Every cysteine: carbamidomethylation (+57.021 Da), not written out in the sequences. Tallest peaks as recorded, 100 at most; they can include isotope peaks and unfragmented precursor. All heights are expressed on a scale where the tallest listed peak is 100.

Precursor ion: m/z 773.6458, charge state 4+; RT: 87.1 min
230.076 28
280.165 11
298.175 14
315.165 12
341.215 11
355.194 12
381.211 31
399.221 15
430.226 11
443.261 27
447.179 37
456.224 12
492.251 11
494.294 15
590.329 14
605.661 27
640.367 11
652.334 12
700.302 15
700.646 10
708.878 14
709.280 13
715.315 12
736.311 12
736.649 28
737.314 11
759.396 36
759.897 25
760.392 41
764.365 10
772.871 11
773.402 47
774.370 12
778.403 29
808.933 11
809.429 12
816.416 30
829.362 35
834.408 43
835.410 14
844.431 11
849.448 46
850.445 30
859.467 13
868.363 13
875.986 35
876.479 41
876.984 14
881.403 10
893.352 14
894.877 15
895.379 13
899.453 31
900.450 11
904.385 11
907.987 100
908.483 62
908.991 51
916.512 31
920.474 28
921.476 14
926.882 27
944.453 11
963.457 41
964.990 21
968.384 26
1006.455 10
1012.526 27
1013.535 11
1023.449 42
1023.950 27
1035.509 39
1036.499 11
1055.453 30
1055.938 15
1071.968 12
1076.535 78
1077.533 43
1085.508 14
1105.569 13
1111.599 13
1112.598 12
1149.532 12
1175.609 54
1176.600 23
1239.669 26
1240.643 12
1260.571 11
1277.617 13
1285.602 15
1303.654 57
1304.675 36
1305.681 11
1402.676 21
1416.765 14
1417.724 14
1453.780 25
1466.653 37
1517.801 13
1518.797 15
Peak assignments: 492.25 -> y4, 834.41 -> y7, 963.46 -> y8, 1076.54 -> y9, 1175.61 -> y10, 1303.65 -> y11, 652.33 -> y11++, 1416.77 -> y12, 708.88 -> y12++, 1517.80 -> y13, 759.40 -> y13++, 808.93 -> y14++, 859.47 -> y15++, 907.99 -> y16++, 605.66 -> y16+++, 443.26 -> b4, 590.33 -> b5, 778.40 -> b7, 849.45 -> b8, 920.47 -> b9, 1035.51 -> b10, 1149.53 -> b11, 1277.62 -> b12, 816.42 -> y7-H2O, 899.45 -> y8-CH4SO, 1239.67 -> y11-CH4SO, 875.99 -> y16-CH4SO++, 760.39 -> b7-H2O, 1260.57 -> b12-NH3, 230.08 -> int. DN, 280.17 -> int. PTV-H2O, 298.18 -> int. PTV, 315.17 -> int. SQV, 341.22 -> int. IQV, 399.22 -> int. PTVT, 640.37 -> int. PTVTIQ, 759.90 -> y13++ isotope, 809.43 -> y14++ isotope, 835.41 -> y7 isotope, 850.45 -> b8 isotope, 876.48 -> y16-CH4SO++ isotope, 876.98 -> y16-CH4SO++ 2nd isotope, 900.45 -> y8-CH4SO isotope, 908.48 -> y16++ isotope, 908.99 -> y16++ 2nd isotope, 921.48 -> b9 isotope, 1077.53 -> y9 isotope, 1518.80 -> y13 isotope
Peptide: KSQVFSTAADNQPTVTIQVLEGERPM[+15.9949]TK
Conf.: 99%
Elemental formula: C132H219N37O46S
Monoisotopic mass: 3090.5656 Da
Protein's organism: Mytilus edulis
Residues the ladder does not order: K1-V4, S6-T7, G22-R24, P25-K28

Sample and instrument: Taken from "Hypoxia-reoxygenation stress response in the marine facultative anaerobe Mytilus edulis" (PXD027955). Biological source: Mytilus edulis. Conditions of this sample: material: digestive gland mitochondria; extract: phosphoprotein enrichment; treatment: hypoxia-reoxygenation (10 min anoxia, 15 min reoxygenation). Digestion: trypsin. MS instrument: Q Exactive.